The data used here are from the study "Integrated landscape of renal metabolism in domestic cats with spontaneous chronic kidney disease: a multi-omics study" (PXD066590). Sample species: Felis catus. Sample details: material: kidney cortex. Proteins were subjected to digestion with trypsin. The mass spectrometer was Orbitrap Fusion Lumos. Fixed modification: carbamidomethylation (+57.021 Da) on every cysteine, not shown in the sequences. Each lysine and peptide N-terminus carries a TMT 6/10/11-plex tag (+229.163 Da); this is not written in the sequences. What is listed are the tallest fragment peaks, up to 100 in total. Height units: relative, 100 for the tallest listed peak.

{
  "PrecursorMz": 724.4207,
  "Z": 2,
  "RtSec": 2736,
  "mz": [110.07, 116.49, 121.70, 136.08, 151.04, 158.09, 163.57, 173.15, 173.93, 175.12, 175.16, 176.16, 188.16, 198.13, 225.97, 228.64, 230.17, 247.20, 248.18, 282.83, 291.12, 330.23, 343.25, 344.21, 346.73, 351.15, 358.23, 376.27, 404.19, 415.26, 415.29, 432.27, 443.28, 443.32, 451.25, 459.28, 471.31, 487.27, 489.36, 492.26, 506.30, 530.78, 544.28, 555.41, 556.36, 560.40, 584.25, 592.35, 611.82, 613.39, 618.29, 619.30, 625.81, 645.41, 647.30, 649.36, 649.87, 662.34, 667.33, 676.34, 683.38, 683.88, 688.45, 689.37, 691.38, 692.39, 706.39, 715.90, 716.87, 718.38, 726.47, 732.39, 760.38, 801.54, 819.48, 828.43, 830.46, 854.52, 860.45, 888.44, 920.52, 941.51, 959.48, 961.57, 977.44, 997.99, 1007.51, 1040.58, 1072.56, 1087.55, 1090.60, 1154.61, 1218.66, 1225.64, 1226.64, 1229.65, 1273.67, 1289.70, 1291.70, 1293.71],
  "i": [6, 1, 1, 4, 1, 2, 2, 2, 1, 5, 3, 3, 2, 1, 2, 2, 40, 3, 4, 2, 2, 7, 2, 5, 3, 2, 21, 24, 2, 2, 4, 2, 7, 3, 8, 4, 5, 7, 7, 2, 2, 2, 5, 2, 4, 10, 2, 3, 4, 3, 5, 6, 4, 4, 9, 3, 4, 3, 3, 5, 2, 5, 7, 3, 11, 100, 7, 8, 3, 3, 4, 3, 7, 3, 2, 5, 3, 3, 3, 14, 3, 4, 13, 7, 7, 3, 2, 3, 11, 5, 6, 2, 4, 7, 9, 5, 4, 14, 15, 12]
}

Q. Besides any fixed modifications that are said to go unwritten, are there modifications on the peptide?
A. None to report.

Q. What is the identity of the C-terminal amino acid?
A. The residue is lysine (K).

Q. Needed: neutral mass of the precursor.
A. A neutral mass of 1446.827 Da follows from (m/z − 1.00728) × 2.

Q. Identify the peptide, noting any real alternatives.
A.
1. QECIQAIK [secure]

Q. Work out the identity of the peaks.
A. cleaved tag 230.17, y1 376.27, b1 358.23, b5 888.44, b6 959.48, b7 1072.56, y3 560.40, b3 647.30, precursor-NH3^2 715.90, b2 487.27, a1 330.23, y4 688.45, b4 760.38, y6 961.57, y2 489.36, y7 1090.60, a3 619.30, a2 459.28, a4 732.39, a5 860.45, y5 801.54

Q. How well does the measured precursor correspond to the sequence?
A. Taking 724.4208 as the calculated m/z, the error equals -0.1 ppm.

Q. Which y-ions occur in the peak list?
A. y1, y2, y3, y4, y5, y6 and y7.

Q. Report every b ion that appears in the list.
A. b1, b2, b3, b4, b5, b6 and b7.